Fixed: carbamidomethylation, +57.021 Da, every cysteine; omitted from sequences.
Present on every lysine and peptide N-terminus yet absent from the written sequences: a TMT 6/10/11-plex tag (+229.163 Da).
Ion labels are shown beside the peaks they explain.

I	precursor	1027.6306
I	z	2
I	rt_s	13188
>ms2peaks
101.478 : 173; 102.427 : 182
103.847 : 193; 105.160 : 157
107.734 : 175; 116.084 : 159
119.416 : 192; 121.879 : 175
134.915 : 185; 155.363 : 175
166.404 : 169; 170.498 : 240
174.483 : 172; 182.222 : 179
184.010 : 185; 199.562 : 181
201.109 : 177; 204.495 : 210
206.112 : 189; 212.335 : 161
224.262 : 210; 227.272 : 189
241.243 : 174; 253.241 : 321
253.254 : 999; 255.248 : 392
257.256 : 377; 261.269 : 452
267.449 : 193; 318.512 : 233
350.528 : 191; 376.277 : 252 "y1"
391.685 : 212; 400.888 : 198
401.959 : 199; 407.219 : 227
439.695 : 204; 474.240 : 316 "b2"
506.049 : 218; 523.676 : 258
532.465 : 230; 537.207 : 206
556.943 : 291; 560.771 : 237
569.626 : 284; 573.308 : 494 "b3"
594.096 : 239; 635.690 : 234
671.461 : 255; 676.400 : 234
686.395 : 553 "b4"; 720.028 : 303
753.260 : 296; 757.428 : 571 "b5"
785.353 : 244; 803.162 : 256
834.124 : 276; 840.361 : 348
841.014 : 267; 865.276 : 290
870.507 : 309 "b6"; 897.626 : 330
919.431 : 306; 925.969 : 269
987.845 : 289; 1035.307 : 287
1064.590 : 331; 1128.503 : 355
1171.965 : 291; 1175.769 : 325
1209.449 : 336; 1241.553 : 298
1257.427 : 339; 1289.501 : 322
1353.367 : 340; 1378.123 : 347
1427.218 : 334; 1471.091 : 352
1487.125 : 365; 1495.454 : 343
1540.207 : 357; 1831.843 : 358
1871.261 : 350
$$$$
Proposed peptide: EDVLAIILPVLGDTK
Confidence: probable
Mods: only the fixed ones
Chemical formula: C89[13C]8H166N18[15N]2O27
Calculated monoisotopic mass: 2053.2440 Da
Precursor error: +1.3 ppm
Explained intensity: 11%
Cleavages seen: 6 of 14
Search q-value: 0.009
Protein's organism: Mytilus galloprovincialis
Observed mass: 2053.247 Da

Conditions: The sample originates from Mytilus galloprovincialis. Sample conditions: material: oocytes; multiplexed conditions: seawater control, DMSO 1.5 M, ethylene glycol 1.5 M, each cryoprotectant with flash freezing or monitored slow freezing; fraction: 7. The proteins were cleaved with trypsin. Instrument | LTQ Orbitrap Elite.